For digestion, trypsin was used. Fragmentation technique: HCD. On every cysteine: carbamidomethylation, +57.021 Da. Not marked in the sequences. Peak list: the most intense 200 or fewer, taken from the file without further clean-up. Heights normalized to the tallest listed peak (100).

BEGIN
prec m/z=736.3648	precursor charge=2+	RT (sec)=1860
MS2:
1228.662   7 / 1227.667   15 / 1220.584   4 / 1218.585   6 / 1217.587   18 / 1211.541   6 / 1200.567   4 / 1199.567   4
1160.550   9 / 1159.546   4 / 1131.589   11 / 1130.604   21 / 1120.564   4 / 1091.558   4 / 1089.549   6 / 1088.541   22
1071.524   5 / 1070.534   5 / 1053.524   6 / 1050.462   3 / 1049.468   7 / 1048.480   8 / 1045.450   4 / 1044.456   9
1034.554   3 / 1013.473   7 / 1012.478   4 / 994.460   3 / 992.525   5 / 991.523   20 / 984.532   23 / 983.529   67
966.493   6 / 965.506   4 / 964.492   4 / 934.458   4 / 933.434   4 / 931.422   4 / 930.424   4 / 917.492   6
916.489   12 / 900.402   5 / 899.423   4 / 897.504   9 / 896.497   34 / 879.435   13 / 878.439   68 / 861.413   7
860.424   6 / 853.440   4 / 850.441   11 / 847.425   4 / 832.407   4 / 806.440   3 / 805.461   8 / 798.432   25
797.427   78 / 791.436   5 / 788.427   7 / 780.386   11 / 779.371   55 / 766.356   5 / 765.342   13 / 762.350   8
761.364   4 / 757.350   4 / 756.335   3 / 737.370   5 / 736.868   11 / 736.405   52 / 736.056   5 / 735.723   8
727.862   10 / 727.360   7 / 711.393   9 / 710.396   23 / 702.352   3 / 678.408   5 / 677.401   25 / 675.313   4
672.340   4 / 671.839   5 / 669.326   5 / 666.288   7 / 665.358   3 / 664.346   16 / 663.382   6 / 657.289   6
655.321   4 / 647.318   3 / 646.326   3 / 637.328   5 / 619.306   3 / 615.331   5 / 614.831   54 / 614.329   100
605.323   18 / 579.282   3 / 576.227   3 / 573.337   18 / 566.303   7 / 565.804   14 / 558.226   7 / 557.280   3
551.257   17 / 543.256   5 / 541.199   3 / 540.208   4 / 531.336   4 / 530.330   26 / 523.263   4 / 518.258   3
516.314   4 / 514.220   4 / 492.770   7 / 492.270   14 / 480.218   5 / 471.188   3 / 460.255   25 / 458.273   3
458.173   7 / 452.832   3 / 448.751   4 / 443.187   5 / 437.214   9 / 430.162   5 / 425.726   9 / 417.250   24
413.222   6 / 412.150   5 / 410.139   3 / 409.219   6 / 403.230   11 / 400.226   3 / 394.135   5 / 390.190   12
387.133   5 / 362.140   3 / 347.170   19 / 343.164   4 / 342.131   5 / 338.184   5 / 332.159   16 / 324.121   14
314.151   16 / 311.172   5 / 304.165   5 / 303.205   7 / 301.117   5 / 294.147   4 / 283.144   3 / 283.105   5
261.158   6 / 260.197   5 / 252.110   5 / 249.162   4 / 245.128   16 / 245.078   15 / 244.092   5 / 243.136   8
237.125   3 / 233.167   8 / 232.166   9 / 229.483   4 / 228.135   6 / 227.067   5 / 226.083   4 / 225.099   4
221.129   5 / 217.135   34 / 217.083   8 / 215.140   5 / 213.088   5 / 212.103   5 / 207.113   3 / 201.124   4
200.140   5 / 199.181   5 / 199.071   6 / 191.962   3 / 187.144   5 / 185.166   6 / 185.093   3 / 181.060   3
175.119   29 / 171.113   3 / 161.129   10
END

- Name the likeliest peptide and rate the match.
  - EDPFSVSHIIGDR | 0.99

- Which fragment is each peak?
  171.113 = int. IG; 175.119 = y1; 185.093 = int. DP-CO; 213.088 = int. DP; 217.083 = a2; 217.135 = int. PF-CO; 225.099 = int. SH; 227.067 = b2-H2O; 245.078 = b2; 245.128 = int. PF; 314.151 = int. PFS-H2O; 324.121 = b3-H2O; 332.159 = int. PFS; 338.184 = int. SHI; 342.131 = b3; 347.170 = y3; 448.751 = y8++; 460.255 = y4; 471.188 = b4-H2O; 492.270 = y9++; 492.770 = y9++ isotope; 558.226 = b5-H2O; 565.804 = y10++; 566.303 = y10++ isotope; 573.337 = y5; 576.227 = b5; 605.323 = y11-H2O++; 614.329 = y11++; 614.831 = y11++ isotope; 615.331 = y11++ 2nd isotope; 655.321 = int. PFSVSH; 657.289 = b6-H2O; 671.839 = y12++; 672.340 = y12++ isotope; 710.396 = y6; 711.393 = y6 isotope; 727.360 = prec-H2O++; 727.862 = prec-H2O++ isotope; 797.427 = y7; 798.432 = y7 isotope; 896.497 = y8; 897.504 = y8 isotope; 966.493 = y9-NH3; 983.529 = y9; 984.532 = y9 isotope; 994.460 = b9-H2O; 1012.478 = b9; 1130.604 = y10; 1227.667 = y11; 1228.662 = y11 isotope